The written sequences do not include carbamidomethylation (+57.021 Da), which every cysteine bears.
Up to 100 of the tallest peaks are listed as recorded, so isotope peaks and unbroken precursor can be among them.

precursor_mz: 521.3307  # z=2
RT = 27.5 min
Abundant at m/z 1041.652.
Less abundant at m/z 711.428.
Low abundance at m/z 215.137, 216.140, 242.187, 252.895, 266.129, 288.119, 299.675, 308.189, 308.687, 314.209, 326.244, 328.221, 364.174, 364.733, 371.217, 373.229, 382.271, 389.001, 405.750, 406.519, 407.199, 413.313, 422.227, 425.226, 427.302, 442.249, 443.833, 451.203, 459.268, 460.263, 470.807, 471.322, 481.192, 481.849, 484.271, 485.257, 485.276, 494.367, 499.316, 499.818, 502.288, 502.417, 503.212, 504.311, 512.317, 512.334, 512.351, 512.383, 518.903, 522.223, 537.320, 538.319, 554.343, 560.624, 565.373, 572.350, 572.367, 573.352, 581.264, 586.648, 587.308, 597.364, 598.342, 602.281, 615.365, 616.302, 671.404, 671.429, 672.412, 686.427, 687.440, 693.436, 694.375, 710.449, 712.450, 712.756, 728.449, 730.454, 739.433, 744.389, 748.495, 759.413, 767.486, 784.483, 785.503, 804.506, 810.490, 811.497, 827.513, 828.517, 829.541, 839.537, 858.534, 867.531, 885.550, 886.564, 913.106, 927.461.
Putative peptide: TLVLLNGRR
Est. probability: 90%
Close rivals: TLVLINGRR (confidence 10%)
Precursor mass error: +1.3 ppm | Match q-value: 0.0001 | Measured neutral mass: 1040.647 Da
Fragment ions, assuming the first: 502.288 y4; 615.365 y5; 308.189 y5^2; 728.449 y6; 364.733 y6^2; 827.513 y7; 470.807 y8^2; 215.137 b2; 314.209 b3; 711.428 b7; 867.531 b8; 371.217 y3-17; 484.271 y4-18; 485.257 y4-17; 598.342 y5-17; 299.675 y5-17^2; 810.490 y7-17; 405.750 y7-17^2; 693.436 b7-18; 512.317 precursor-18^2; 1041.652 precursor; 326.244 internal LVL; 828.517 y7 isotope

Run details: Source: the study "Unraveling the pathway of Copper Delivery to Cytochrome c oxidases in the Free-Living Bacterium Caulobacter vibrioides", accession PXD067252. Organism: Caulobacter vibrioides NA1000. The sample: strain: NA1000; material: whole cells. The proteins underwent trypsin digestion. Instrument: timsTOF Pro.